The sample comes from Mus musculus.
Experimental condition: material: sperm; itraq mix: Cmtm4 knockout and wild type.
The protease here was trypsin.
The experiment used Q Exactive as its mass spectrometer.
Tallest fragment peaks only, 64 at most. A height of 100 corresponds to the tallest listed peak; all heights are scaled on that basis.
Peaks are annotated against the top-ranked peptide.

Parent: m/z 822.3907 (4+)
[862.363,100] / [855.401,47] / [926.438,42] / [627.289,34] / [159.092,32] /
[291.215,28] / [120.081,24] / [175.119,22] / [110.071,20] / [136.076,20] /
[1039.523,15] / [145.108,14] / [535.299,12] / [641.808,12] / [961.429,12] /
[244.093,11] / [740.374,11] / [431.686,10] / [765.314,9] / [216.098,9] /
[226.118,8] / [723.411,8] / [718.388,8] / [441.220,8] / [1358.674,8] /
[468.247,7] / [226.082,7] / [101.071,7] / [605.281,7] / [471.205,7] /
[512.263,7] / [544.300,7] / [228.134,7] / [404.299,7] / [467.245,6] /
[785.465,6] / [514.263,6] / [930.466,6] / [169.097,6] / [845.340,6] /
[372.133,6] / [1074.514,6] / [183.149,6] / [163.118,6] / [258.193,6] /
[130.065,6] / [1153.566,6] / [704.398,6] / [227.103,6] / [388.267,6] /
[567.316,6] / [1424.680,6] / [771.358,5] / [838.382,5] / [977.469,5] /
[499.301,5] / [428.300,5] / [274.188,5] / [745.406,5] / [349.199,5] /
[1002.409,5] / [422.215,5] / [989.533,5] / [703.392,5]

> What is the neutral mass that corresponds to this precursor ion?
3285.534 Da, where the mass equals 4 times (m/z − 1.00728).

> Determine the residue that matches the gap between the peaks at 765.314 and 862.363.
The observed gap, 97.049, agrees with the residue mass of proline (P), 97.053.

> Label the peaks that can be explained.
175.119 (y1 +R) | 605.281 (y5) | 765.314 (y6 +C(+57.02)) | 862.363 (y7 +P) | 431.686 (y7++) | 961.429 (y8 +V) | 1074.514 (y9 +L) | 349.199 (b2 +(+144.10)-GF) | 512.263 (b3 +Y) | 627.289 (b4 +D) | 740.374 (b5 +L) | 855.401 (b6 +D) | 926.438 (b7 +A) | 1039.523 (b8 +L) | 1153.566 (b9 +N) | 1424.680 (b12 +EAA) | 845.340 (y7-NH3) | 216.098 (internal-QS) | 226.082 (internal-NE-H2O) | 228.134 (internal-LN) | 244.093 (internal-NE) | 372.133 (internal-PC(+57.02)N) | 471.205 (internal-VPC(+57.02)N) | 101.071 (imm. Q) | 120.081 (imm. F) | 136.076 (imm. Y) | 159.092 (imm. W) | 145.108 (whole tag)

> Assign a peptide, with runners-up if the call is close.
(+144.10)-GFYDLDALNEAAWTSAQSQLVPC(+57.02)NVC(+57.02)GR 0.99

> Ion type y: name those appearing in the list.
y1, y5, y6, y7, y8 and y9.

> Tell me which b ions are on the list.
b2, b3, b4, b5, b6, b7, b8, b9 and b12.

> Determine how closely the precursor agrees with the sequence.
That is an error of +1.0 ppm, since the calculated m/z is 822.3899.